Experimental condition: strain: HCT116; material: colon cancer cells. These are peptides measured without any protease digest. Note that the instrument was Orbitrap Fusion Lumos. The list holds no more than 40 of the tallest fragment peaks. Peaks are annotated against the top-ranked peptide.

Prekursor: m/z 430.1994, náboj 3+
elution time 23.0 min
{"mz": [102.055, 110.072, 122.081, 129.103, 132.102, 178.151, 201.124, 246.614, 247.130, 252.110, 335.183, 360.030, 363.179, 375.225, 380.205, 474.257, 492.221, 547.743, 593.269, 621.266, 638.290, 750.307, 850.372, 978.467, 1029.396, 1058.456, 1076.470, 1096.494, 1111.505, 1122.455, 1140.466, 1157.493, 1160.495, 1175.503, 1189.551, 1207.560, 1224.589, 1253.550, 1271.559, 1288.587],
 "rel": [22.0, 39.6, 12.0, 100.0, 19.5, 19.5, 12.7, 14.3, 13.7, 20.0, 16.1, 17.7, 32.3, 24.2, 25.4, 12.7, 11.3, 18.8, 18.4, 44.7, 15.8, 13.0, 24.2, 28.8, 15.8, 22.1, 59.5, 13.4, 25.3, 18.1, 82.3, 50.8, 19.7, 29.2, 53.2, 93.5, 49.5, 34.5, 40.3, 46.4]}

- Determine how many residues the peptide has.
  10 residues.

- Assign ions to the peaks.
  102.055 [E immonium]; 110.072 [H immonium]; 132.102 [y1]; 246.614 [b4-NH3^2]; 247.130 [y2]; 363.179 [b3-NH3]; 375.225 [y3]; 380.205 [b3]; 492.221 [b4-NH3]; 621.266 [b5-NH3]; 638.290 [b5]; 750.307 [b6-NH3]; 850.372 [b7-CH4SO]; 978.467 [b8-CH4SO]; 1096.494 [y9-CH4SO]; 1140.466 [b9-NH3]; 1157.493 [b9]; 1160.495 [y9]; 1288.587 [prec]

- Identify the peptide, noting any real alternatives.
    KNHEEEM[+15.9949]KDL (99%)

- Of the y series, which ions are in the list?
  y1, y2, y3 and y9.